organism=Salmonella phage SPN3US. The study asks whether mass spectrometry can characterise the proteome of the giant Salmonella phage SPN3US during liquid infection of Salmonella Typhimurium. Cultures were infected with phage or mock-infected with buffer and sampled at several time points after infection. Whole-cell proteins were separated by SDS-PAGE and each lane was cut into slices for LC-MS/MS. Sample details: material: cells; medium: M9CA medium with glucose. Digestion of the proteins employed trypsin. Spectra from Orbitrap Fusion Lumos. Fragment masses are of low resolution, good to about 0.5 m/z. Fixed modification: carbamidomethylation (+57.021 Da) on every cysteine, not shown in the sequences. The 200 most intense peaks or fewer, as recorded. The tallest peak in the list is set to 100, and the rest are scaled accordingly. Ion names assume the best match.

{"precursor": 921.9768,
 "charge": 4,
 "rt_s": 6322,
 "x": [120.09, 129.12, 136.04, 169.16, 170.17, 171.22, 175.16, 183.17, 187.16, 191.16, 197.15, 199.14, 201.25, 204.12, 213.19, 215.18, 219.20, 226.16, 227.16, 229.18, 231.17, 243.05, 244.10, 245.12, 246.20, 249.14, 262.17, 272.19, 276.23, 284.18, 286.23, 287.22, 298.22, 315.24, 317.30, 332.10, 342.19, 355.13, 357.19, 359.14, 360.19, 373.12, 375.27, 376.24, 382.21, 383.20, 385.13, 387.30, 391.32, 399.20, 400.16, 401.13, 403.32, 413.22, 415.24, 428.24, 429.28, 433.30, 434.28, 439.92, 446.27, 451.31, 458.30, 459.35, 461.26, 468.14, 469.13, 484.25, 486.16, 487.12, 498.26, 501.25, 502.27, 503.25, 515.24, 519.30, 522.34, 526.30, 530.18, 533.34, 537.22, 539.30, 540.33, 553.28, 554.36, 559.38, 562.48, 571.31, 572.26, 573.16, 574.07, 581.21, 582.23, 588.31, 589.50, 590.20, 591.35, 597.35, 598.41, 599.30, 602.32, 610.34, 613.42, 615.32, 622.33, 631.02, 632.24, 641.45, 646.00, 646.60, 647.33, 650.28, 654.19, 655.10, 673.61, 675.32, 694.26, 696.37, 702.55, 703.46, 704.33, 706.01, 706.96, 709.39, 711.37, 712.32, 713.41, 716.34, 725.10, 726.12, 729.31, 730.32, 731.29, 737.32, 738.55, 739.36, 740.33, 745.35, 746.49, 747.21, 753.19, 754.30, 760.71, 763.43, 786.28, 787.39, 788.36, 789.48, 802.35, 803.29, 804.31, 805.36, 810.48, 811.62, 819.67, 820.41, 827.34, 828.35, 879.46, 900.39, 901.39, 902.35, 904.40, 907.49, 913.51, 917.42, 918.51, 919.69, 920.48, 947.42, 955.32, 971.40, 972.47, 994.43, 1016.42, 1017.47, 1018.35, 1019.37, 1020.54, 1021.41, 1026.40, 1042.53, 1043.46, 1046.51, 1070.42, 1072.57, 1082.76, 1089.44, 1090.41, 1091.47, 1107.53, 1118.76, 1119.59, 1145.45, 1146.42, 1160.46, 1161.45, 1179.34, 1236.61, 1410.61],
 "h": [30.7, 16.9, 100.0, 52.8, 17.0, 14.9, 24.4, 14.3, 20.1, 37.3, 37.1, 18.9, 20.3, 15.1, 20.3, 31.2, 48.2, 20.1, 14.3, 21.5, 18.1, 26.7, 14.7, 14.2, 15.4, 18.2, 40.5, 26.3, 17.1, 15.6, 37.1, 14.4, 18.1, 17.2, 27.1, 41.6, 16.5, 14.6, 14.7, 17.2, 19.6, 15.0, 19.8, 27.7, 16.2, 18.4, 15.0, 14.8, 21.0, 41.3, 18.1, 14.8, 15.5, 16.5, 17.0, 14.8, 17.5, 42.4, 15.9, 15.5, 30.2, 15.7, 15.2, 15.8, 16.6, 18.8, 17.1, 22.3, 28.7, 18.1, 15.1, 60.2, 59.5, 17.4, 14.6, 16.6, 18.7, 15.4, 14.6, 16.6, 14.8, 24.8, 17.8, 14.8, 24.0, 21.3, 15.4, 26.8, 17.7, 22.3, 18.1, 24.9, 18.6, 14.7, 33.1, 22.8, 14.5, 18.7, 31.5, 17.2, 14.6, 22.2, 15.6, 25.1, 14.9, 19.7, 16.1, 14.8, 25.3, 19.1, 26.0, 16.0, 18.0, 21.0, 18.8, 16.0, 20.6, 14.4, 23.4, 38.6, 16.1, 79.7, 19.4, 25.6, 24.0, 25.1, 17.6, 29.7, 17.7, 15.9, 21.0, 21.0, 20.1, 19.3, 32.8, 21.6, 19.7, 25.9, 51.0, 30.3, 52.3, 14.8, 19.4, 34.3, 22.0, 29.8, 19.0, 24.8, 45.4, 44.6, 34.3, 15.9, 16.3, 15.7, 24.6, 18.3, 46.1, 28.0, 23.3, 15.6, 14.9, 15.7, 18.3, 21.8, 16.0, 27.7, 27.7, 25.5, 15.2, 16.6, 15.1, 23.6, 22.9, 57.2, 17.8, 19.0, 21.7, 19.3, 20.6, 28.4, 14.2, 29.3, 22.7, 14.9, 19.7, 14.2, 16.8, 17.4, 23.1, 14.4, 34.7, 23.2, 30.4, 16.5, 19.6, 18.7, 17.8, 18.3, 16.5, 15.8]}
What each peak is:
m/z 120.09: imm(F)
m/z 136.04: imm(Y)
m/z 191.16: a2
m/z 204.12: y2
m/z 219.20: b2
m/z 317.30: y3
m/z 332.10: b3
m/z 433.30: b4
m/z 434.28: b4 13C
m/z 446.27: y4
m/z 530.18: b5
m/z 559.38: y5
m/z 696.37: y6
m/z 706.01: y14++
m/z 746.49: y22+++
m/z 753.19: y7
m/z 754.30: y7 13C
m/z 763.43: y15++
m/z 900.39: y8
m/z 971.40: y9 or b9
m/z 1042.53: y10 or b10
m/z 1410.61: y14
Top candidate: AFITPLSLQAVSGYPVSDSLLDPAAEAAM[Oxidation]GHIELGK (confident)
Elemental formula: C165H262N40O53S
Monoisotopic mass: 3683.8757 Da
Intensity explained: 16%
Bond coverage: 14 of 35
Order taken from the database: A1-F2, L6-Y14, P15-L21, P23-A28, G35-K36